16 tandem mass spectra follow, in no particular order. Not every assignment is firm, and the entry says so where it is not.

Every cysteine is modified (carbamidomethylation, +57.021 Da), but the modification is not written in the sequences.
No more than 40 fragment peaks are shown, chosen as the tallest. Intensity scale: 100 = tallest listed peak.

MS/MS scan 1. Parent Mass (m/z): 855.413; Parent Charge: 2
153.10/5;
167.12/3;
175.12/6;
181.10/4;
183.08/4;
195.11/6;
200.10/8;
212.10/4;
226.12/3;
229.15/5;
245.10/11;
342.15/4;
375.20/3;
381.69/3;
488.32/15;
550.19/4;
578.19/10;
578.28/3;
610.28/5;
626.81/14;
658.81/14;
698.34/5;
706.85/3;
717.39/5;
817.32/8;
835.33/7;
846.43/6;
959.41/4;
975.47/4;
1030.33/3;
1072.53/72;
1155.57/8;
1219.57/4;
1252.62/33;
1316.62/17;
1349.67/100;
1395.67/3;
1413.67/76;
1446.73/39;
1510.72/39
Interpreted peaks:
175.12	y1 +R
488.32	y4 +SLI
717.39	y6 +ND
846.43	y7 +E
975.47	y8 +E
1072.53	y9 +P
1219.57	y10 +M(ox)
610.28	y10(2+)
1316.62	y11 +P
658.81	y11(2+)
1413.67	y12 +P
1510.72	y13 +P
200.10	b2 +AQ
1155.57	y10-CH4SO
578.28	y10-CH4SO(2+)
1252.62	y11-CH4SO
626.81	y11-CH4SO(2+)
1349.67	y12-CH4SO
1395.67	y12-H2O
698.34	y12-H2O(2+)
1446.73	y13-CH4SO
183.08	b2-NH3
167.12	int(PP-CO)
195.11	int(PP)
226.12	int(QP)
245.10	int(PM(ox))
342.15	int(PPM(ox))
Sequence: AQPPPM(ox)PEENDSLIR
Match probability: 99%
Other candidates: nothing close
Share of listed intensity explained: 89%; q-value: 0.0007; Neutral mass: 1708.811 Da

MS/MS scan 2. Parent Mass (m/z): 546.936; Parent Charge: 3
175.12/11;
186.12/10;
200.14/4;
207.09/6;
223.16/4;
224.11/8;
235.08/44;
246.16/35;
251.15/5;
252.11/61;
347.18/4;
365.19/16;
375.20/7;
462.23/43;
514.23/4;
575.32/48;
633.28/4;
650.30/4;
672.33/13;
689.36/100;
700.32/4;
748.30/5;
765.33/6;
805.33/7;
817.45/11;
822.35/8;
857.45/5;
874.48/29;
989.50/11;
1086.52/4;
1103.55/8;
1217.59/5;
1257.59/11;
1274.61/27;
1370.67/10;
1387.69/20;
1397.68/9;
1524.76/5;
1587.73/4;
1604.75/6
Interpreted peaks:
175.12	y1 +R
246.16	y2 +A
375.20	y3 +E
462.23	y4 +S
575.32	y5 +L
689.36	y6 +N
817.45	y7 +K
874.48	y8 +G
989.50	y9 +D
1103.55	y10 +N
1217.59	y11 +N
1274.61	y12 +G
1387.69	y13 +L
1524.76	y14 +H
252.11	b2 +NH
365.19	b3 +L
650.30	b6 +GNN
765.33	b7 +D
822.35	b8 +G
672.33	y6-NH3
857.45	y8-NH3
1086.52	y10-NH3
1257.59	y12-NH3
1370.67	y13-NH3
235.08	b2-NH3
347.18	b3-H2O
633.28	b6-NH3
748.30	b7-NH3
805.33	b8-NH3
224.11	a2
186.12	int(GK)
223.16	int(HL-CO)
251.15	int(HL)
Sequence: NHLGNNDGKNLSEAR
Match probability: 99%
Other candidates: nothing close
Share of listed intensity explained: 94%; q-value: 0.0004; Neutral mass: 1637.786 Da

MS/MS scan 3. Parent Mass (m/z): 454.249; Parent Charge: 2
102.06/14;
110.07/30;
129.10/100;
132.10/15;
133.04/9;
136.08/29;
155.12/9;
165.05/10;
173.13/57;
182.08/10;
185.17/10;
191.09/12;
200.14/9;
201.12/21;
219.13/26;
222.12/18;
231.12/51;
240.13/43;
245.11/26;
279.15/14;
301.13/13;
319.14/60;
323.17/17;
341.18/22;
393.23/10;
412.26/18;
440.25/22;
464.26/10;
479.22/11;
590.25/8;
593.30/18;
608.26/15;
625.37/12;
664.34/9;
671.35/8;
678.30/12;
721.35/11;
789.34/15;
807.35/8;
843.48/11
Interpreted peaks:
132.10	y1 +L
219.13	y2 +S
201.12	y2-H2O
625.37	b6-CH4SO
671.35	b6-H2O
191.09	a2
Sequence: M(ox)AKDKVSL
Match probability: 35%
Other candidates: nothing close
Neutral mass: 906.483 Da

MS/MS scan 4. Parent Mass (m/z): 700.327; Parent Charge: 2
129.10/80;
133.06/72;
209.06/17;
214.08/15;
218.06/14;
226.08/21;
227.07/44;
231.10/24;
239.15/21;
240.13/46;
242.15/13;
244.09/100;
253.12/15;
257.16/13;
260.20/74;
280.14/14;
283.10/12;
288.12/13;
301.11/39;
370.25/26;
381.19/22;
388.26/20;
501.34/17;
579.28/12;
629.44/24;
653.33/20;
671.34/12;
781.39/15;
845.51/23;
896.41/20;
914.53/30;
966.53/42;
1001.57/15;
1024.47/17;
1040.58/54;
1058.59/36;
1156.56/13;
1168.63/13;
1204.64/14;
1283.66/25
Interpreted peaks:
260.20	y2 +KL
388.26	y3 +Q
501.34	y4 +I
629.44	y5 +K
845.51	y7 +SE
1156.56	y10 +GSS(ph)
244.09	b2 +DQ
301.11	b3 +G
370.25	y3-H2O
914.53	y8-H3PO4
1001.57	y9-H3PO4
1058.59	y10-H3PO4
226.08	b2-H2O
227.07	b2-NH3
283.10	b3-H2O
242.15	int(IQ)
257.16	int(QK)
Sequence: DQGSS(ph)SEKIQKL
Match probability: 85%
Other candidates: DQGS(ph)SSEKIQKL [10%]
Positional isomers that this scan does not fully resolve.
Share of listed intensity explained: 47%; Neutral mass: 1398.639 Da

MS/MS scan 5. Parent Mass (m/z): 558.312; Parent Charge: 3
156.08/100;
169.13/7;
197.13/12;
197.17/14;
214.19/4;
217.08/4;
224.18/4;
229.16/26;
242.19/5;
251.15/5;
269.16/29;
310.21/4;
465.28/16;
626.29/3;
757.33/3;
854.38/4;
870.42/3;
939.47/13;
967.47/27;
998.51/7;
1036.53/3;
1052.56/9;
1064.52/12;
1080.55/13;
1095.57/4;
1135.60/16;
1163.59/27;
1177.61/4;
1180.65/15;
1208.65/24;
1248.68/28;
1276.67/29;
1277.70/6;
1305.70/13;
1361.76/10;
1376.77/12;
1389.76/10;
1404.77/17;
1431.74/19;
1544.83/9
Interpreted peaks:
156.08	y1 +H
269.16	y2 +I
465.28	y4 +PV
1431.74	y13
1544.83	y14 +I
242.19	b2 +KI
998.51	b9
1095.57	b10 +P
1208.65	b11 +I
1305.70	b12 +P
1404.77	b13 +V
251.15	y2-H2O
224.18	b2-H2O
214.19	a2
1180.65	a11
1277.70	a12
1376.77	a13
169.13	int(PV-CO)
197.13	int(PV)
310.21	int(IPV)
Sequence: KIGGPEERMPIPVIH
Match probability: 99%
Other candidates: nothing close
Share of listed intensity explained: 55%; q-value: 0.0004; Neutral mass: 1671.914 Da

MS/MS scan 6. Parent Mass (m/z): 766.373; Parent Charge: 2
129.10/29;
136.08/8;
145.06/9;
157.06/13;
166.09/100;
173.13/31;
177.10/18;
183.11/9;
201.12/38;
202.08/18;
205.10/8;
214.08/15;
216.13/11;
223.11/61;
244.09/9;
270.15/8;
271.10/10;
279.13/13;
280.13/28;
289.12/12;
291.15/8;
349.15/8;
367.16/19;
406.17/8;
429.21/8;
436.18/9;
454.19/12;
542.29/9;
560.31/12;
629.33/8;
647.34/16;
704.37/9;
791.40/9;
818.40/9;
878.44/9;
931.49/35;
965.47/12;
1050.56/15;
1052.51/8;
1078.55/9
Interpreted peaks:
166.09	y1 +F
223.11	y2 +G
280.13	y3 +G
367.16	y4 +S
454.19	y5 +S
201.12	b2 +IS
560.31	b6
647.34	b7 +S
931.49	b11
1078.55	b12 +F
205.10	y2-H2O
349.15	y4-H2O
436.18	y5-H2O
183.11	b2-H2O
270.15	b3-H2O
542.29	b6-H2O
629.33	b7-H2O
173.13	a2
1050.56	a12
145.06	int(GS)
202.08	int(SGG)
216.13	int(SK)
289.12	int(SSGG)
Sequence: ISSSKGSLGGGFSSGGF
Match probability: 99%
Other candidates: nothing close
Share of listed intensity explained: 71%; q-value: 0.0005; Neutral mass: 1530.731 Da

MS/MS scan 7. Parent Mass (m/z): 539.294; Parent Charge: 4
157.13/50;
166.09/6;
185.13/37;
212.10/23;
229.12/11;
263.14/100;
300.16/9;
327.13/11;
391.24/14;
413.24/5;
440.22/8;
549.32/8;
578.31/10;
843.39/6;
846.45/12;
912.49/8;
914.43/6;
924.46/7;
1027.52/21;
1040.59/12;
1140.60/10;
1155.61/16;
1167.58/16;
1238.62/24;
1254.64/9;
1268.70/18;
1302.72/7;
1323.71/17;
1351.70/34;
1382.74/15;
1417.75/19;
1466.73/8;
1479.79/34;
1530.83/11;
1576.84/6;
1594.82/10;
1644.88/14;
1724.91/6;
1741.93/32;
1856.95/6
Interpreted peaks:
166.09	y1 +F
263.14	y2 +P
391.24	y3 +K
1302.72	y12
1417.75	y13 +D
1530.83	y14 +I
1644.88	y15 +N
1741.93	y16 +P
1856.95	y17 +D
185.13	b2 +IA
413.24	b4 +ID
1724.91	y16-NH3
157.13	a2
212.10	int(PN)
229.12	int(ID)
300.16	int(AID)
327.13	int(DPN)
440.22	int(IDPN)
Sequence: IAIDPNIDAARADKDAIKPF
Match probability: 99%
Other candidates: nothing close
Share of listed intensity explained: 55%; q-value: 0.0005; Neutral mass: 2153.147 Da

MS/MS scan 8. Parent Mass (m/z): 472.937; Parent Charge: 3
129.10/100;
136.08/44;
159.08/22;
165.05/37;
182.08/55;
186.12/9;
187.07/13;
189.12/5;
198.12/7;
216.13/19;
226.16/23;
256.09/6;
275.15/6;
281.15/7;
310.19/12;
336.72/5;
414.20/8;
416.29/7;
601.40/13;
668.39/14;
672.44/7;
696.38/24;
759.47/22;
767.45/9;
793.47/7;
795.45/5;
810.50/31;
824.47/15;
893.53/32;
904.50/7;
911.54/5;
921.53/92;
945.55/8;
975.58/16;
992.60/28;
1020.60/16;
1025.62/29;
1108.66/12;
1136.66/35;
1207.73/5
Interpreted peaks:
182.08	y1 +Y
281.15	y2 +V
216.13	b2 +SK
911.54	b9
1136.66	b11 +PQ
198.12	b2-H2O
893.53	b9-H2O
1108.66	a11
136.08	immonium Y
Sequence: SKPKGSVRAPQVY
Match probability: 90%
Other candidates: nothing close
Share of listed intensity explained: 26%; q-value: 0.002; Neutral mass: 1415.789 Da

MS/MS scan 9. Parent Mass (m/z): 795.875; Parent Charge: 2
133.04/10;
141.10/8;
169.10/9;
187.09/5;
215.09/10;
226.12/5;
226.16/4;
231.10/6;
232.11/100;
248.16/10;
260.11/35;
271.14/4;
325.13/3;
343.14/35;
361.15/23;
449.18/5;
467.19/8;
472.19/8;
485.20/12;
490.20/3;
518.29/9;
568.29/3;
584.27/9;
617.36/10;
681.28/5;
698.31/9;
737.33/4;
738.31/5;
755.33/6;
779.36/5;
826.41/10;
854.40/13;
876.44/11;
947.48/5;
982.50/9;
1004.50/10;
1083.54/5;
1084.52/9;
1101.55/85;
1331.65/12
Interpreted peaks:
248.16	y2 +KT
518.29	y5 +NGV
617.36	y6 +V
876.44	y9 +GSD
947.48	y10 +A
1004.50	y11 +G
1101.55	y12 +P
1331.65	y14 +TE
260.11	b2 +CV
361.15	b3 +T
490.20	b4 +E
1083.54	y12-H2O
1084.52	y12-NH3
343.14	b3-H2O
472.19	b4-H2O
133.04	a1
232.11	a2
226.12	int(PGA)
231.10	int(TE)
271.14	int(VNG)
485.20	int(PGAGSD)
Sequence: CVTEPGAGSDVNGVKT
Match probability: 99%
Other candidates: nothing close
Share of listed intensity explained: 76%; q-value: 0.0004; Neutral mass: 1589.735 Da

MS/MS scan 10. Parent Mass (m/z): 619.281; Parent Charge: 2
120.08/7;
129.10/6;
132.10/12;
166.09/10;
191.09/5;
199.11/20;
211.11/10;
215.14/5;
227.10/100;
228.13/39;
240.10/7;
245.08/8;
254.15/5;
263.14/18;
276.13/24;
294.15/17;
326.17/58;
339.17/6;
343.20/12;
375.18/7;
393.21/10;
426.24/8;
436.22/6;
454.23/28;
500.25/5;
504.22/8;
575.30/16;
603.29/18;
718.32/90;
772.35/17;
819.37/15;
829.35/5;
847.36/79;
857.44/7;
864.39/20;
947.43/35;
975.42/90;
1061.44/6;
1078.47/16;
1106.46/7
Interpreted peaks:
132.10	y1 +L
263.14	y2 +M
375.18	b3 +SMR
504.22	b4 +E
603.29	b5 +V
718.32	b6 +D
847.36	b7 +E
975.42	b8 +Q
1106.46	b9 +M
829.35	b7-H2O
191.09	a2
575.30	a5
819.37	a7
947.43	a8
1078.47	a9
500.25	int(REVD)
Sequence: SMREVDEQML
Match probability: 99%
Other candidates: nothing close
Share of listed intensity explained: 49%; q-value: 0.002; Neutral mass: 1236.547 Da

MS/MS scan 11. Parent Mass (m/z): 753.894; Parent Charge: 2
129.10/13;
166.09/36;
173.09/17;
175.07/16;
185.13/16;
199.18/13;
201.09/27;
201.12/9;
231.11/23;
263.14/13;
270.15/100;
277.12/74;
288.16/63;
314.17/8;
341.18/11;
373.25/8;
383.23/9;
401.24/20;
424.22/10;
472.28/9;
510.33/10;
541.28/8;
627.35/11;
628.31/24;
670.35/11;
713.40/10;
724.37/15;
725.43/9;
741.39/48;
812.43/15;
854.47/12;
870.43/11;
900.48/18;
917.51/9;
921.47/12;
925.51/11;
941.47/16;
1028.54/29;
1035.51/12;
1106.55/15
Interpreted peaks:
166.09	y1 +F
921.47	y8
1035.51	y9 +N
1106.55	y10 +A
175.07	b2 +SS
288.16	b3 +I
401.24	b4 +I
472.28	b5 +A
900.48	b9
1028.54	b10 +Q
277.12	y2-H2O
270.15	b3-H2O
383.23	b4-H2O
373.25	a4
173.09	int(AE-CO)
185.13	int(IA)
201.09	int(AE)
201.12	int(SI)
314.17	int(LAE)
Sequence: SSIIANGKEQLAEF
Match probability: 99%
Other candidates: nothing close
Share of listed intensity explained: 62%; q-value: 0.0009; Neutral mass: 1505.773 Da

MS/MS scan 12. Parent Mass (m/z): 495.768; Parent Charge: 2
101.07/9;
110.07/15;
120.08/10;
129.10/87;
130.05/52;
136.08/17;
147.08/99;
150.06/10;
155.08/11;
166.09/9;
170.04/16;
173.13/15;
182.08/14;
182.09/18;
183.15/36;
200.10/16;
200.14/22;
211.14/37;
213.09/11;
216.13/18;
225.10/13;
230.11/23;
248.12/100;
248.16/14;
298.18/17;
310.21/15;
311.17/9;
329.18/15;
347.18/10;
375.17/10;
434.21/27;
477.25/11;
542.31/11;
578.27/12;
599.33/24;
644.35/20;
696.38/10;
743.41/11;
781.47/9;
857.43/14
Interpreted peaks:
147.08	y1 +Q
248.12	y2 +T
216.13	b2 +SK
347.18	b3 +M
434.21	b4 +S
644.35	b6 +PI
743.41	b7 +V
130.05	y1-NH3
230.11	y2-H2O
329.18	y3-H2O
183.15	int(PI-CO)
211.14	int(PI)
298.18	int(SPI)
310.21	int(PIV)
101.07	immonium Q
Sequence: SKMSPIVTQ
Match probability: 99%
Other candidates: nothing close
Share of listed intensity explained: 55%; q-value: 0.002; Neutral mass: 989.521 Da

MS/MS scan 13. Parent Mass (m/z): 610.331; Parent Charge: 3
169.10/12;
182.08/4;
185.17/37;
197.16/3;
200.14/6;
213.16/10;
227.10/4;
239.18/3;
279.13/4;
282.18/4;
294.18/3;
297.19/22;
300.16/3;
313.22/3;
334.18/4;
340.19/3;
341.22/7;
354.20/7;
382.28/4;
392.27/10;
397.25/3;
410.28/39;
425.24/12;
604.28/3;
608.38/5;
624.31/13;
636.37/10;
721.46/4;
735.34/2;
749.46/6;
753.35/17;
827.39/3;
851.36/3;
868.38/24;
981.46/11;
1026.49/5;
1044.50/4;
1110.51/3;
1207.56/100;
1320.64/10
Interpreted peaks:
182.08	y1 +Y
624.31	y5
753.35	y6 +E
868.38	y7 +D
981.46	y8 +I
1110.51	y9 +E
1207.56	y10 +P
604.28	y10(2+)
1320.64	y11 +I
213.16	b2 +VL
735.34	y6-H2O
851.36	y7-NH3
185.17	a2
169.10	int(PA)
200.14	int(AK)
227.10	int(PE)
282.18	int(LPA)
297.19	int(PAK)
313.22	int(AKI)
340.19	int(IPE)
410.28	int(LPAK)
636.37	int(PAKIPE)
Sequence: VLPAKIPEIDESRAQY
Match probability: 99%
Other candidates: nothing close
Share of listed intensity explained: 79%; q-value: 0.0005; Neutral mass: 1827.971 Da

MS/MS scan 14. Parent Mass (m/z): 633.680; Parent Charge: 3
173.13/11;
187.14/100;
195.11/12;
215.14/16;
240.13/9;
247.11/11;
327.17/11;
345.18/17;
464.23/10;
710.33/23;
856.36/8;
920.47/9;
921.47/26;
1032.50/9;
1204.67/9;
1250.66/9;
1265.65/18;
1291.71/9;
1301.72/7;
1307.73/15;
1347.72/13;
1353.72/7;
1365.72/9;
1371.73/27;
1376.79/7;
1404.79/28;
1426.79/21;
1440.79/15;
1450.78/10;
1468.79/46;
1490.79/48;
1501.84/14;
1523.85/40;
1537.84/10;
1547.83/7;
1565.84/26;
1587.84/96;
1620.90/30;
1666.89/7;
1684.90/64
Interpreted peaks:
1265.65	y11
1490.79	y13 +PK
1587.84	y14 +P
1684.90	y15 +P
215.14	b2 +TI
1666.89	b15
1426.79	y13-CH4SO
1523.85	y14-CH4SO
1620.90	y15-CH4SO
187.14	a2
195.11	int(PP)
Sequence: TIPPPKEQM(ox)AKDKVSLT
Match probability: 75%
Other candidates: nothing close
Neutral mass: 1898.018 Da

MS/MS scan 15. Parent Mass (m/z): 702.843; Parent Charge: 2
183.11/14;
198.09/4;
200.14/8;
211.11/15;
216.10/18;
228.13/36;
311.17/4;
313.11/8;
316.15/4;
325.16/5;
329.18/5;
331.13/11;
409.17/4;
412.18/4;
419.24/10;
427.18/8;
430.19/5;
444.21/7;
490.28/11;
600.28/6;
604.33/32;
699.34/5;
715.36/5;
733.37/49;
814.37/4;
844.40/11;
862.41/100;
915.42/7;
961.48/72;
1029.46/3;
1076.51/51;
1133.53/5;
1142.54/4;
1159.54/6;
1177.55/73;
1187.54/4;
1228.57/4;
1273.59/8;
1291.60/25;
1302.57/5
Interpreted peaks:
419.24	y3 +RIM
490.28	y4 +A
604.33	y5 +N
733.37	y6 +E
862.41	y7 +E
961.48	y8 +V
1076.51	y9 +D
1177.55	y10 +T
1291.60	y11 +N
228.13	b2 +IN
329.18	b3 +T
444.21	b4 +D
1142.54	b10
715.36	y6-H2O
844.40	y7-H2O
1159.54	y10-H2O
1273.59	y11-H2O
211.11	b2-NH3
311.17	b3-H2O
427.18	b4-NH3
200.14	a2
198.09	int(NT-H2O)
216.10	int(NT)
313.11	int(NTD-H2O)
316.15	int(TDV)
331.13	int(NTD)
430.19	int(NTDV)
Sequence: INTDVEENARIM
Match probability: 99%
Other candidates: nothing close
Share of listed intensity explained: 89%; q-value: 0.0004; Neutral mass: 1403.671 Da

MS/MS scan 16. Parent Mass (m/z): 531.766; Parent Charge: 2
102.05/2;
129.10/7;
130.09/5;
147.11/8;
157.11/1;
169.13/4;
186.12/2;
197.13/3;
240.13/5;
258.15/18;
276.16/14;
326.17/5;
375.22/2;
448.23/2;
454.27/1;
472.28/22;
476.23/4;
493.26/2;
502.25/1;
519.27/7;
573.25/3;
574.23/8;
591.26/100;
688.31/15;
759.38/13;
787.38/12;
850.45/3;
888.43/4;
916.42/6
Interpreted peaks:
147.11	y1 +K
276.16	y2 +E
375.22	y3 +V
472.28	y4 +P
476.23	b4
591.26	b5 +D
688.31	b6 +P
787.38	b7 +V
916.42	b8 +E
129.10	y1-H2O
130.09	y1-NH3
258.15	y2-H2O
454.27	y4-H2O
573.25	b5-H2O
574.23	b5-NH3
448.23	a4
759.38	a7
888.43	a8
169.13	int(PV-CO)
197.13	int(PV)
326.17	int(PVE)
102.05	immonium E
Sequence: RSTMDPVEK
Match probability: 99%
Other candidates: nothing close
Share of listed intensity explained: 93%; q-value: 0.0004; Neutral mass: 1061.517 Da

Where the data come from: In terms of species, the sample is from Caenorhabditis elegans. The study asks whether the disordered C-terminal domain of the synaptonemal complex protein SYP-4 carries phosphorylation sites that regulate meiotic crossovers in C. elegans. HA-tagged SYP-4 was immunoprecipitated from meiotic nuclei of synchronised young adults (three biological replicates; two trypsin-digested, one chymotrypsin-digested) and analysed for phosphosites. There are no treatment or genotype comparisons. Enzymatic digestion was performed using chymotrypsin.